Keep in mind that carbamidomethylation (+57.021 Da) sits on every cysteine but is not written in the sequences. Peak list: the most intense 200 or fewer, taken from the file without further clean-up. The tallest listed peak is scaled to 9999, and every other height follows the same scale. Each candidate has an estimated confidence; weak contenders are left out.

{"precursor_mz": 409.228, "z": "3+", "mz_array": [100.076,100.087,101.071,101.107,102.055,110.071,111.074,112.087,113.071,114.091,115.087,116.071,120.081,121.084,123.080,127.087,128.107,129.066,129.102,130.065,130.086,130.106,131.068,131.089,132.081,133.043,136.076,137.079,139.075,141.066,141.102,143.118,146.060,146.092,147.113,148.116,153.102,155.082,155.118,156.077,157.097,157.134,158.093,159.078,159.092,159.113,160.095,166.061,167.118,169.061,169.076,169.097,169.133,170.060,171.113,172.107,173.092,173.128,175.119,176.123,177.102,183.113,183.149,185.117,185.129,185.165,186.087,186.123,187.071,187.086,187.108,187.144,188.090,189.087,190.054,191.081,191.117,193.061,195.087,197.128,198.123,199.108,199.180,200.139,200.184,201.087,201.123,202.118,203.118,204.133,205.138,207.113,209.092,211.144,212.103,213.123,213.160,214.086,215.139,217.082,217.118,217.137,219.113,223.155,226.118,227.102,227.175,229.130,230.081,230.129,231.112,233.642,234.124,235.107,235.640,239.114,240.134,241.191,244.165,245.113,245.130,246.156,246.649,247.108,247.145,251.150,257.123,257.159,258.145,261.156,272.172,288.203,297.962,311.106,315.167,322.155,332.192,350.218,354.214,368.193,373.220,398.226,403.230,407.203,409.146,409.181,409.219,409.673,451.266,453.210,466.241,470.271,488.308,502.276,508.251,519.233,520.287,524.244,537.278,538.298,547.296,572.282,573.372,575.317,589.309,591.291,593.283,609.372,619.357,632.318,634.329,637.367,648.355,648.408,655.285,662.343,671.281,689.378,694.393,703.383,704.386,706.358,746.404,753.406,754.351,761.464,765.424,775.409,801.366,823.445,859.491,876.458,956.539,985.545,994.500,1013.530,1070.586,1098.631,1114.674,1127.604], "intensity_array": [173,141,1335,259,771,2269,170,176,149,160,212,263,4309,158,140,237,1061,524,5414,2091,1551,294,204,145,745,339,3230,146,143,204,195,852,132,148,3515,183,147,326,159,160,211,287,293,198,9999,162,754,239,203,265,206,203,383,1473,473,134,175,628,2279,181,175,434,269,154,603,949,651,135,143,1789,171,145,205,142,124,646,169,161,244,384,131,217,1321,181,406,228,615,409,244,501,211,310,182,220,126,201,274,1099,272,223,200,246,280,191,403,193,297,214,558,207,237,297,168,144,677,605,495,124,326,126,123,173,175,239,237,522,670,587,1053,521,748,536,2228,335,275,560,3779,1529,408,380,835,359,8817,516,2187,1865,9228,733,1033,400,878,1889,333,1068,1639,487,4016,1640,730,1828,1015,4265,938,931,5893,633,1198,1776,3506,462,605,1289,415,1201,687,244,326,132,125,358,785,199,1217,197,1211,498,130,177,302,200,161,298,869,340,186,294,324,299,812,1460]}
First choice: VIHTSVWAGQK
Posterior probability: 0.99
Also possible: none
Modified residues: none | Calculated monoisotopic mass: 1224.6615 Da | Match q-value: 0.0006 | Measured neutral mass: 1224.662 Da | Residues whose order the peaks leave open: V1-I2, G9-Q10
Peak identities:
147.11 → y1+
332.19 → y3+
403.23 → y4+
202.12 → y4++
589.31 → y5+
775.41 → y7+
876.46 → y8+
213.16 → b2+
350.22 → b3+
451.27 → b4+
538.30 → b5+
637.37 → b6+
823.45 → b7+
129.10 → y1-H2O+
130.09 → y1-NH3+
257.16 → y2-H2O+
258.15 → y2-NH3+
315.17 → y3-NH3+
572.28 → y5-NH3+
520.29 → b5-H2O+
619.36 → b6-H2O+
185.17 → a2+
609.37 → a6+
129.07 → int AG
158.09 → int GQ-CO
159.11 → int SV-CO
169.10 → int SV-H2O
186.09 → int GQ
187.11 → int SV
189.09 → int TS
223.16 → int IH-CO
239.11 → int HT
251.15 → int IH
257.12 → int AGQ
101.07 → Q immonium
101.11 → K immonium
110.07 → H immonium
159.09 → W immonium
111.07 → H immonium 13C
130.11 → y1-H2O+ 13C
131.09 → y1-NH3+ 13C
148.12 → y1+ 13C
160.10 → W immonium 13C

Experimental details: Biological source: Nicotiana benthamiana. Experimental condition: material: leaf nuclear fractions and isolated Cajal bodies; extract: fluorescence-activated sorted nuclei and particles, crosslink reversed; method: label-free, Orbitrap Exploris 480, top20 HCD; pooled peak list. Protease: trypsin. Fragment peaks have been charge-reduced to 1+ wherever their charge could be determined.